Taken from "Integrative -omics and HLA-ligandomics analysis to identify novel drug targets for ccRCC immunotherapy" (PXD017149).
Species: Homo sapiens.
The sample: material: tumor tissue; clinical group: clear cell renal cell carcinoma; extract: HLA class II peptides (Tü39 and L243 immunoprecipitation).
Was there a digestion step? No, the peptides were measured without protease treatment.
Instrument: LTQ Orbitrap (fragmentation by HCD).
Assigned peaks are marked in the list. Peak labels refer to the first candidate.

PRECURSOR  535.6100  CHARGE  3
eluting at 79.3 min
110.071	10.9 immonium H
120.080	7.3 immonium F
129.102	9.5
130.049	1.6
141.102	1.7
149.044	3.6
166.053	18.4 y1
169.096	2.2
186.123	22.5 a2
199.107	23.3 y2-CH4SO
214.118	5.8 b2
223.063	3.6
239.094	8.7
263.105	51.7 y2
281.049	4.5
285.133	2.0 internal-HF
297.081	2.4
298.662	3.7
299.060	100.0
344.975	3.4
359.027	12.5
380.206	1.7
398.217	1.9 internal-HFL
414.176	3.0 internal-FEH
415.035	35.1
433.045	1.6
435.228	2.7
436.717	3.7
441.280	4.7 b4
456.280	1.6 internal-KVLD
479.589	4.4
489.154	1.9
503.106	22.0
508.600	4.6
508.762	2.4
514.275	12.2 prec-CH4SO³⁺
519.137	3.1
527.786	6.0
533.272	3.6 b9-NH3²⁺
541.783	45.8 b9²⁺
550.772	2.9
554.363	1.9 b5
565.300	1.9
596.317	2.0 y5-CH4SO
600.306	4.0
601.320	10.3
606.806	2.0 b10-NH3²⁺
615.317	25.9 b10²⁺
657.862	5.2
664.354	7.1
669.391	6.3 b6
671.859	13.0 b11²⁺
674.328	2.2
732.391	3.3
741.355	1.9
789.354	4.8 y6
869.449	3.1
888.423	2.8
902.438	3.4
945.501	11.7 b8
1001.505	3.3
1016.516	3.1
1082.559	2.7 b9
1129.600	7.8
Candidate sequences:
1. NVKVLDFEHFLPM(+15.99) [firm]
Formula: C75H113N17O20S | Matched intensity: 48% | Cleavages seen: 10 of 12 | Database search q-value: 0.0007 | Neutral mass: 1603.808 Da